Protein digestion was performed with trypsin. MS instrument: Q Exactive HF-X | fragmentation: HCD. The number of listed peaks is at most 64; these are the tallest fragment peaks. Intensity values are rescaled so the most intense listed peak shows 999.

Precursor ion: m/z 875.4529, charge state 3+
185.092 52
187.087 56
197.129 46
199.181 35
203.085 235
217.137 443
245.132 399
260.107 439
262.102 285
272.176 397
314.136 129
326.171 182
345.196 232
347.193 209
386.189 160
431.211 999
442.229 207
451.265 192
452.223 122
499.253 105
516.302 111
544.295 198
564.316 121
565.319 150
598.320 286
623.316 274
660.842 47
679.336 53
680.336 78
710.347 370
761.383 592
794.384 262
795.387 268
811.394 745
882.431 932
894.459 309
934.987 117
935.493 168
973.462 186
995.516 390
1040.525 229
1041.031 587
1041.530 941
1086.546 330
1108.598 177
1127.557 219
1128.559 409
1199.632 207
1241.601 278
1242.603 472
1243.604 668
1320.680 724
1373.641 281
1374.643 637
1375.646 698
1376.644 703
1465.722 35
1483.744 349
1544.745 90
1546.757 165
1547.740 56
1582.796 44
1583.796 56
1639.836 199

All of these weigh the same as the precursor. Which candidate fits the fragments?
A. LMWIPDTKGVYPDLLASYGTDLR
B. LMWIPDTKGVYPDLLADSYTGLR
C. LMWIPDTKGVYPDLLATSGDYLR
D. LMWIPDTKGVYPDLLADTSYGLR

Candidate C: LMWIPDTKGVYPDLLATSGDYLR.

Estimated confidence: almost certain, 99%
Assignments: y3 = 451.27; y5 = 623.32; y6 = 710.35; y7 = 811.39; y8 = 882.43; y9 = 995.52; y10 = 1108.60; y12 = 1320.68; y12^2 = 660.84; y13 = 1483.74; y15 = 1639.84; y17^2 = 934.99; y19^2 = 1041.03; b2 = 245.13; b3 = 431.21; b4 = 544.30; y13-H2O = 1465.72; a2 = 217.14; a4 = 516.30; PDT internal = 314.14; IPD internal = 326.17; PDTK internal = 442.23; PDTKG internal = 499.25; PDTKGV internal = 598.32; y17^2 iso1 = 935.49; y19^2 iso1 = 1041.53